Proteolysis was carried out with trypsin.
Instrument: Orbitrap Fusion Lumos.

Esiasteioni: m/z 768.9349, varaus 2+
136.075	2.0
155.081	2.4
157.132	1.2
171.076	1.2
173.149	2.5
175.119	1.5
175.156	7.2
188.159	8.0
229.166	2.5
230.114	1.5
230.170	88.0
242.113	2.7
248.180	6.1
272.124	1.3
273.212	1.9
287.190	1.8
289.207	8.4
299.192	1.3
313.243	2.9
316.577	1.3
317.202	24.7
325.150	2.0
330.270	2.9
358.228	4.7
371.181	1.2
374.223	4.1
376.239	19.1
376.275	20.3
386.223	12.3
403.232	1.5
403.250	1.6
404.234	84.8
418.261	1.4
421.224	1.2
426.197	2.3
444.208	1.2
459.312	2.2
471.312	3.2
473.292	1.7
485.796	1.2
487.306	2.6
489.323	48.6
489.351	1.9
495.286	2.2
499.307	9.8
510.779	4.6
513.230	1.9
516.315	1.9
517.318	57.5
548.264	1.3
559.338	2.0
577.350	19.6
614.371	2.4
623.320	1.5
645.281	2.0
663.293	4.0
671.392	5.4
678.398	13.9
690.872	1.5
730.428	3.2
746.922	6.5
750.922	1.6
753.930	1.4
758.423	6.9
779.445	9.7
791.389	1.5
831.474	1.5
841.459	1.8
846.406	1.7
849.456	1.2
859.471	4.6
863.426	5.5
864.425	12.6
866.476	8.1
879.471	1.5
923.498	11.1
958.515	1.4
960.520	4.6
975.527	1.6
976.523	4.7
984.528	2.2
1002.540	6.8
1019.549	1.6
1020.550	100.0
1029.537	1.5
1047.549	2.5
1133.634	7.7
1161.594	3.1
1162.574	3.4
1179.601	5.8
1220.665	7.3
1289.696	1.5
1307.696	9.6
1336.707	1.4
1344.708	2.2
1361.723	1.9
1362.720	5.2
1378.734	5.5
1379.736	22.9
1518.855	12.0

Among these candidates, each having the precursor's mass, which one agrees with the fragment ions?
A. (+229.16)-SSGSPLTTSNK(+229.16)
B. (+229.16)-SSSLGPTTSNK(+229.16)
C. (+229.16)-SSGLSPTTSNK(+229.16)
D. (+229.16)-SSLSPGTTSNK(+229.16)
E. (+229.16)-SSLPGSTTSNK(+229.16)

Which one? E, (+229.16)-SSLPGSTTSNK(+229.16). Matched b and y ion counts: 14 for A, 13 for B, 13 for C, 16 for D and 20 for E.

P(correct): 99%
Matched peaks:
  376.275 y1
  577.350 y3
  678.398 y4
  779.445 y5
  866.476 y6
  923.498 y7
  1020.550 y8
  510.779 y8^2+
  1133.634 y9
  1220.665 y10
  317.202 b1
  404.234 b2
  517.318 b3
  614.371 b4
  671.392 b5
  758.423 b6
  859.471 b7
  960.520 b8
  1047.549 b9
  1161.594 b10
  473.292 y2-NH3
  559.338 y3-H2O
  849.456 y6-NH3
  1002.540 y8-H2O
  386.223 b2-H2O
  499.307 b3-H2O
  841.459 b7-H2O
  1029.537 b9-H2O
  289.207 a1
  376.239 a2
  489.323 a3
  730.428 a6
  831.474 a7
  1019.549 a9
  155.081 internal PG
  242.113 internal PGS
  444.208 internal PGSTT
  230.170 whole tag